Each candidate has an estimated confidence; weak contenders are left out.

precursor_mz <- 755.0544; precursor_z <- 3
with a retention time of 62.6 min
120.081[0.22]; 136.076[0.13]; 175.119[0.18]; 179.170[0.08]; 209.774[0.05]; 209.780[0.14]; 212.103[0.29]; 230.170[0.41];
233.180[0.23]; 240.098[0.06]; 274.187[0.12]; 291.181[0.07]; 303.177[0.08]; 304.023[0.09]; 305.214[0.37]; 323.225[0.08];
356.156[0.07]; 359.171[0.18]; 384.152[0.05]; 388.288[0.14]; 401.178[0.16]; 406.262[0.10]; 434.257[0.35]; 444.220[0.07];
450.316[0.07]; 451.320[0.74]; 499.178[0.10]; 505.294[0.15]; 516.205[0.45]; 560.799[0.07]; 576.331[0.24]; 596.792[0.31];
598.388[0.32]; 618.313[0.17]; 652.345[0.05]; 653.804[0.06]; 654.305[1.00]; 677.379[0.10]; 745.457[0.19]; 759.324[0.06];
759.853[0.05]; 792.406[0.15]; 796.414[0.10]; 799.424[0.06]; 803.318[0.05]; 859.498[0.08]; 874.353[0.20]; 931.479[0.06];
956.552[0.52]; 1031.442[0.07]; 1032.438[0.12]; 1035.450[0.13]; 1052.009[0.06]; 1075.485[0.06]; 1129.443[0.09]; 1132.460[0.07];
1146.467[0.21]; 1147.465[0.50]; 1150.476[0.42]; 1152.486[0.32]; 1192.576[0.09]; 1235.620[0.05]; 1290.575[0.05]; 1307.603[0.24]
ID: (+304.21)-EAATDREDDPNFFK(+304.21)
Reliability: 0.99
Modifications: a TMTpro tag on the N-terminus and a TMTpro tag on K14; Share of listed intensity explained: 56%; Cleavages seen: 11 of 13; Protein match: Glutamate dehydrogenase 1, mitochondrial (Glud1, P10860); Measured neutral mass: 2262.141 Da; Specificity: one end was not made by the enzyme
Annotation:
ion	m/z
b9++	654.305
y1	451.320
y5	956.552
int. DRED	516.205
cleaved tag	305.214
b1	434.257
y2	598.388
b8++	596.792
int. PN	212.103
b9	1307.603
b3	576.331
F immonium	120.081
y3	745.457
int. PNF	359.171
int. DRE	401.178
b5	792.406
b2	505.294
a1	406.262
b4	677.379
b8	1192.576
y4	859.498
int. ATDR	444.220
y2-NH3++	291.181
b6-NH3	931.479
b11++	759.853
b9-NH3	1290.575

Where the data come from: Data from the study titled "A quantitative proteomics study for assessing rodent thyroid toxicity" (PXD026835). Taxon: Rattus norvegicus. Experimental condition: strain: Wistar (RjHan:WI), male; material: liver; fraction: 2. The enzyme used for digestion was trypsin. Measured on Q Exactive HF (HCD).